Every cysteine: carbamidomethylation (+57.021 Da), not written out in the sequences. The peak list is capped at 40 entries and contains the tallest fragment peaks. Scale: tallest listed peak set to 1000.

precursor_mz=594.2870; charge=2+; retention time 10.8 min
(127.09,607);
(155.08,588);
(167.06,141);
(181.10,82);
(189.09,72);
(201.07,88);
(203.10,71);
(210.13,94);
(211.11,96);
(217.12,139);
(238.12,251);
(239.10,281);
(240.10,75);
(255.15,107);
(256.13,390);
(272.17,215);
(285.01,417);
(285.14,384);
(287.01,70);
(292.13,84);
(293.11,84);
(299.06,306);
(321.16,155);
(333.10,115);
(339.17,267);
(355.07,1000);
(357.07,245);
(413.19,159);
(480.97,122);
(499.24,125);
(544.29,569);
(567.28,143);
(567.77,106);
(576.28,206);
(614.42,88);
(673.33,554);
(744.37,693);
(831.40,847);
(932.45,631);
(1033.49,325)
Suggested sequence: GPTTSAEGSQPR
Chance of being right: 0.99
Monoisotopic mass: 1186.5578 Da
Precursor mass error: +1.4 ppm
Matched intensity: 56%
Ions assigned: {"a2": 127.09, "b2": 155.08, "internal TS": 189.09, "internal TT": 203.10, "b3-H2O": 238.12, "y2-NH3": 255.15, "b3": 256.13, "y2": 272.17, "b4-H2O": 339.17, "y5": 544.29, "y6": 673.33, "y7": 744.37, "y8": 831.40, "y9": 932.45, "y10": 1033.49}

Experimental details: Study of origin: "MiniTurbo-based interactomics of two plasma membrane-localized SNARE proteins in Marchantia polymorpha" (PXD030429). Source organism: Marchantia polymorpha. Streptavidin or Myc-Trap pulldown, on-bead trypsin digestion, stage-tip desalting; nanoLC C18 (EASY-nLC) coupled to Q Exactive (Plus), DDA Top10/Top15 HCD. The proteins underwent trypsin digestion. Fragmentation by HCD; spectra measured on Q Exactive.